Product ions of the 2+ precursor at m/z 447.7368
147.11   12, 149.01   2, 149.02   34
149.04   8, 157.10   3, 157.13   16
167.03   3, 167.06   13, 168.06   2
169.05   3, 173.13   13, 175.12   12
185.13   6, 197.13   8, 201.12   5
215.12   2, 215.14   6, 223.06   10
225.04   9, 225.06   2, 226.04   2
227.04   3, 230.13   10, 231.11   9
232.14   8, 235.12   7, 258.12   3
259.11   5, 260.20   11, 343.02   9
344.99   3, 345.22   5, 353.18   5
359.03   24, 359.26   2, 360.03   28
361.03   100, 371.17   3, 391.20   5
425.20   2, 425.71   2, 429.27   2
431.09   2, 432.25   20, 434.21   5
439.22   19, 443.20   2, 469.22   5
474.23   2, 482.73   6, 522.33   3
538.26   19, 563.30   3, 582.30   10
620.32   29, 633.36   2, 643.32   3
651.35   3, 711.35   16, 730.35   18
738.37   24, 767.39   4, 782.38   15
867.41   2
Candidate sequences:
1) GVSIFSER [very likely, 90%]
Molecular formula: C39H63N11O13; Monoisotopic mass: 893.4607 Da; Mass error: -1.8 ppm; Explained intensity: 14%; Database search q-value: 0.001; Stretches of unproven order: G1-V2, S6-E7
Interpreted peaks: y(1) (175.12), y(3) (391.20), y(4) (538.26), y(5) (651.35), y(6) (738.37), b(2) (157.10), parent-17^2 (439.22)

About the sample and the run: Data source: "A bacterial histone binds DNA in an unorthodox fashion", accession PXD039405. Sample conditions: organism: Bdellovibrio bacteriovorus; material: cells; extract: whole cell extract; method: Q Exactive, HCD, 120 min gradient. Peptides were produced with trypsin as the protease. The method of fragmentation was HCD.